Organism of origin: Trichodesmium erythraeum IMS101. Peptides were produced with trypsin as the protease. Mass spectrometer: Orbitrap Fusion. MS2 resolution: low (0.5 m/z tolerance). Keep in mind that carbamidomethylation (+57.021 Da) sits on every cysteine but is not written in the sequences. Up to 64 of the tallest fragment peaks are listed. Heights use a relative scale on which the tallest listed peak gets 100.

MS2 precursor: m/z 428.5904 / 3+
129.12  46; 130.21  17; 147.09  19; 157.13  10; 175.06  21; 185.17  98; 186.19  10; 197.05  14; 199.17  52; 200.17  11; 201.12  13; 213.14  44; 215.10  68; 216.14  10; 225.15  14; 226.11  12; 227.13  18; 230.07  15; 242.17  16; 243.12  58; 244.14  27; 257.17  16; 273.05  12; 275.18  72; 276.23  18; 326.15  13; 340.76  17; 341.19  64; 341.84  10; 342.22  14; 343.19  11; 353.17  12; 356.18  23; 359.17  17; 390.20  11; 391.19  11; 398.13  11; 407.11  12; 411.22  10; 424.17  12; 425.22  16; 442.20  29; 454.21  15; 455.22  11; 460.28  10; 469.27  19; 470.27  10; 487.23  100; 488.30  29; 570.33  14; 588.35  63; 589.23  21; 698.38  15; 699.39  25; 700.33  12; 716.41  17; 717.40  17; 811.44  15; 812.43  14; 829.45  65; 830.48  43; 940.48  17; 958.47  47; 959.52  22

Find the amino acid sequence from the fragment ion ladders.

For precursor m/z 428.5904 and charge 3+: neutral mass 1282.749 Da.

y ladder from the C-terminus, baseline water + proton = 19.018:
y1 147.09: +128.07 = K/Q
y2 275.18: +128.09 = K/Q
y3 390.20: +115.02 = D
y4 487.23: +97.03 = P
y5 588.35: +101.12 = T
y6 716.41: +128.06 = K/Q
y7 829.45: +113.04 = L/I
y8 958.47: +129.02 = E
Intact peptide (MH+) less the final y ion: 325.29 = a gap, not read here

The b series is read from the N-terminus and starts from a proton (1.007):
b2 213.14: +212.13 = maybe D + P, or L/I + V; order not shown
b3 326.15: +113.01 = L/I

Reading, N- to C-terminus: (212.13 Da)LEL(K/Q)TPD(K/Q)(K/Q) (unresolved stretches are given as masses). I and L are not distinguished.

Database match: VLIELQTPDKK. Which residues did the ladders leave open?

212.13 Da is VL, whose residues add up to 212.152.
Peptide mass: 1282.750 Da (calculated).

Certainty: very strong
Assignments:
mz,ion
129.12,y1-H2O
147.09,y1
185.17,a2
213.14,b2
257.17,y2-H2O
275.18,y2
326.15,b3
359.17,y6++
390.20,y3
469.27,y4-H2O
487.23,y4
488.30,y4 isotope
588.35,y5
589.23,y5 isotope
699.39,y6-NH3
700.33,y6-NH3 isotope
716.41,y6
829.45,y7
830.48,y7 isotope
958.47,y8
959.52,y8 isotope